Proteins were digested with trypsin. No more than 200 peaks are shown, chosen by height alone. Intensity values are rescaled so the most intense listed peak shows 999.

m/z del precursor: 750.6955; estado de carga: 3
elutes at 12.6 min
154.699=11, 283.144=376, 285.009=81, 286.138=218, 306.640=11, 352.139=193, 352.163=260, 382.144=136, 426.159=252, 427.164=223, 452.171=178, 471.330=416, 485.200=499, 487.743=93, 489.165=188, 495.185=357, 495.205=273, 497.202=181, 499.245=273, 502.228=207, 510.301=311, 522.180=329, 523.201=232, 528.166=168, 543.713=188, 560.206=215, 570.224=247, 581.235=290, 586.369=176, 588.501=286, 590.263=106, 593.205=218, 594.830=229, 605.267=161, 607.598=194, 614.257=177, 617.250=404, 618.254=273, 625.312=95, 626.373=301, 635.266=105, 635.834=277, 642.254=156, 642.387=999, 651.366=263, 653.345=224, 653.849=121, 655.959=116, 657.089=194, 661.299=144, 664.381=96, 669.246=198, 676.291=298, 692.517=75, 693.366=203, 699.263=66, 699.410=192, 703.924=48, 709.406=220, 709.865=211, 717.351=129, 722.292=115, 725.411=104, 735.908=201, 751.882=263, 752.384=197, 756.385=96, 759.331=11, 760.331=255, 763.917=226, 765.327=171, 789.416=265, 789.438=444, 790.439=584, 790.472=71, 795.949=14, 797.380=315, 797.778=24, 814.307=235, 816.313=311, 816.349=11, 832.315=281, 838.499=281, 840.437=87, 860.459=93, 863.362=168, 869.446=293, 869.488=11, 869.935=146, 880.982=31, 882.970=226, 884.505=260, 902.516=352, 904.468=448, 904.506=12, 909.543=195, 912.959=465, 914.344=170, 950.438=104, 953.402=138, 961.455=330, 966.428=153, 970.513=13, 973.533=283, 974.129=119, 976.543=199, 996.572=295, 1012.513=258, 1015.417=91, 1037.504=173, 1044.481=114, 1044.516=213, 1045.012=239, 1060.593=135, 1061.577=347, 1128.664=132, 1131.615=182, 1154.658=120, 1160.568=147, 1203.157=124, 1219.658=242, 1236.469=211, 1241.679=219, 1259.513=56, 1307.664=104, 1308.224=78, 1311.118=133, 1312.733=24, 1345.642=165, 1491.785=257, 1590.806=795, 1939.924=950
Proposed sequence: YFDSFGDLSSASAIM[Oxidation]GNPKVK - very high
PTMs: oxidation on M15; Elemental formula: C100H152N24O33S; Error: -1.2 ppm; Explained intensity: 30%; Bond coverage: 13 of 20; Stretches of unproven order: Y1-F2, G6-D7, G16-N17, P18-K21
Peaks accounted for: 471.330 -> y4 | 642.387 -> y6 +GN | 789.438 -> y7 +M[Oxidation] | 902.516 -> y8 +I | 973.533 -> y9 +A | 1060.593 -> y10 +S | 1131.615 -> y11 +A | 653.345 -> y13(2+) +SS | 1590.806 -> y16 +GDL | 869.446 -> y17(2+) +F | 912.959 -> y18(2+) +S | 1939.924 -> y19 +D | 426.159 -> b3 +YFD | 832.315 -> b7 | 1154.658 -> y12-CH4SO | 1241.679 -> y13-CH4SO | 961.455 -> y19-H2O(2+) | 495.185 -> b4-H2O | 642.254 -> b5-H2O | 699.263 -> b6-H2O | 814.307 -> b7-H2O | 1259.513 -> b12-H2O | 283.144 -> a2 | 286.138 -> int. GDL | 497.202 -> int. FDSF | 653.849 -> y13(2+)+i